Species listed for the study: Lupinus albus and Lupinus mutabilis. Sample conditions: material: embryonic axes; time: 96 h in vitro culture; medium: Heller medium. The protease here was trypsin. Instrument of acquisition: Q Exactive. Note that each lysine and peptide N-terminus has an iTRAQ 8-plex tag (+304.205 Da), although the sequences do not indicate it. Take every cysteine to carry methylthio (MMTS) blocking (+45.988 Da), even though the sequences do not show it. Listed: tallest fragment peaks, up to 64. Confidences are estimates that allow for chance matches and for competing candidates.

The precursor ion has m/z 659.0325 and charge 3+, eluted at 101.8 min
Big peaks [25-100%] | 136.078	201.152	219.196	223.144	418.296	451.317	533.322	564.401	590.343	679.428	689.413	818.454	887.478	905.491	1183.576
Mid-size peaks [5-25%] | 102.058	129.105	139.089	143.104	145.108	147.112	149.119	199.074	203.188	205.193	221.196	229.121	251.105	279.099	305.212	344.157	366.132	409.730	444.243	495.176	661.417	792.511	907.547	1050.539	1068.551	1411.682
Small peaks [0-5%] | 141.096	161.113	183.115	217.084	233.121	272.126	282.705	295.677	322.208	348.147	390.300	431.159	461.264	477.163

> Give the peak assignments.
272.126	internal DGV
279.099	internal YD
282.705	y2++
305.212	whole tag
366.132	internal SYD
390.300	a1
418.296	b1
451.317	y1
533.322	b2
564.401	y2
590.343	b3
661.417	y3-H2O
679.428	y3
689.413	b4
792.511	y4
818.454	b5
887.478	b6-H2O
905.491	b6
907.547	y5
1050.539	b7-H2O
1068.551	b7
1183.576	b8
1411.682	b10

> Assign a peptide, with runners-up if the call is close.
LDGVESYDIDLK (99%)

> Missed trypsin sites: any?
No.

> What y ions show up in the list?
y1, y2, y3, y4 and y5.

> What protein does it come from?
Putative heavy metal-associated domain, HMA (Lalb_Chr06g0170191, A0A6A4QE12, Lupinus albus), residues 27 to 38; number of other genes with the same peptide: 1.

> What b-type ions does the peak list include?
b1, b2, b3, b4, b5, b6, b7, b8 and b10.